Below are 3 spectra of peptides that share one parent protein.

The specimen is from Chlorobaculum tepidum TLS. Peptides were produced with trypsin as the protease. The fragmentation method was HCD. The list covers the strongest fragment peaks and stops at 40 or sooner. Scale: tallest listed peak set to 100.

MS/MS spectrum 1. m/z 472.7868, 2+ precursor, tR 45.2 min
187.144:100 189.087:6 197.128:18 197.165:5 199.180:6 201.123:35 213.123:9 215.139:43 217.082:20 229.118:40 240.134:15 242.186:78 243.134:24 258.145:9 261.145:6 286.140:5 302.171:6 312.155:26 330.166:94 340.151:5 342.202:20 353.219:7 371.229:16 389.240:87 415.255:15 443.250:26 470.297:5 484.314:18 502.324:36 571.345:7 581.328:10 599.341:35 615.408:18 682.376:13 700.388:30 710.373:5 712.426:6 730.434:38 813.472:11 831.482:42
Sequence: ITDILKEL (confidence 0.99)
Interpreted peaks:
a2: 187.144
int TD-28: 189.087
b2-18: 197.128
int DI-28: 201.123
b2: 215.139
int TD: 217.082
int DI: 229.118
int KE-18: 240.134
int LK: 242.186
y2-18: 243.134
int KE: 258.145
y2: 261.145
a3: 302.171
b3-18: 312.155
b3: 330.166
int DIL: 342.202
y3-18: 371.229
y3: 389.240
a4: 415.255
b4: 443.250
int DILK: 470.297
y4-18: 484.314
y4: 502.324
y5: 615.408
y6-18: 712.426
y6: 730.434
b7: 813.472
y7: 831.482

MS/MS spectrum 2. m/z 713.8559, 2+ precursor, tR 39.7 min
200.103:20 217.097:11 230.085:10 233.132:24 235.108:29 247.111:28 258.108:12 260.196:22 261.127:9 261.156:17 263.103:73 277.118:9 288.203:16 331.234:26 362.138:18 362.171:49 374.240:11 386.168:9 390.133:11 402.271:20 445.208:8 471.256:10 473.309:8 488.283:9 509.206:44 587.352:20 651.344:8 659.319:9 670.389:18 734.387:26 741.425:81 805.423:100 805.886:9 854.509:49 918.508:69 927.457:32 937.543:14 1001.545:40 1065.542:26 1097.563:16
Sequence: FDVM[Oxidation]IAM[Oxidation]NAAALK (confidence 0.99)
Interpreted peaks:
int M[Oxidation]I-28: 233.132
a2: 235.108
int VM[Oxidation]: 247.111
y2: 260.196
int M[Oxidation]I: 261.127
b2: 263.103
y3: 331.234
int DVM[Oxidation]: 362.138
b3: 362.171
y4: 402.271
b4-64: 445.208
y5: 473.309
b4: 509.206
y6: 587.352
y7-64: 670.389
y7: 734.387
y8-64: 741.425
y8: 805.423
y9-64: 854.509
y9: 918.508
y10-64: 1001.545
y10: 1065.542
Likely interfering peptide: AGAEGIFEYNINK (2+, m/z 713.35): b3 200.103, y2 261.156, y3 374.240, b5 386.168, y4 488.283, y5 651.344, y7 927.457, y9 1097.563

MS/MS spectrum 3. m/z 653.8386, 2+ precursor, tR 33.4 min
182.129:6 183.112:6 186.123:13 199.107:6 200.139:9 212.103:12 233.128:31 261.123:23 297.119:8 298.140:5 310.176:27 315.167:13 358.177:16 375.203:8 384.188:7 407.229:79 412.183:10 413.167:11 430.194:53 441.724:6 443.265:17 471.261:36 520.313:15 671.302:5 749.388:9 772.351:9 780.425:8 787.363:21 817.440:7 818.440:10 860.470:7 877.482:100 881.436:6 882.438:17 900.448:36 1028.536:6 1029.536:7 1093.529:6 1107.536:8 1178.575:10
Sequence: KADDPPYLPYK (confidence 0.99)
Interpreted peaks:
b2-18: 182.129
b2-17: 183.112
b2: 200.139
int PY-28: 233.128
int PY: 261.123
b3-17: 298.140
y2: 310.176
b3: 315.167
int PPY: 358.177
y3: 407.229
b4-18: 412.183
b4-17: 413.167
b4: 430.194
b8-18^2: 441.724
int PPYL: 471.261
y4: 520.313
y6: 780.425
b7: 787.363
y7: 877.482
b8-18: 882.438
b8: 900.448
y9: 1107.536
y10: 1178.575

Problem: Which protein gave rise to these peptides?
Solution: Alpha oxoglutarate ferredoxin oxidoreductase, alpha subunit (CT0163, Q8KG07).

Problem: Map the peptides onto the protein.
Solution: FDVMIAMNAAALK (88-100), KADDPPYLPYK (445-455), ITDILKEL (620-627).

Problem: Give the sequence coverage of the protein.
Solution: They cover 5% of the protein, 32 of its 627 residues.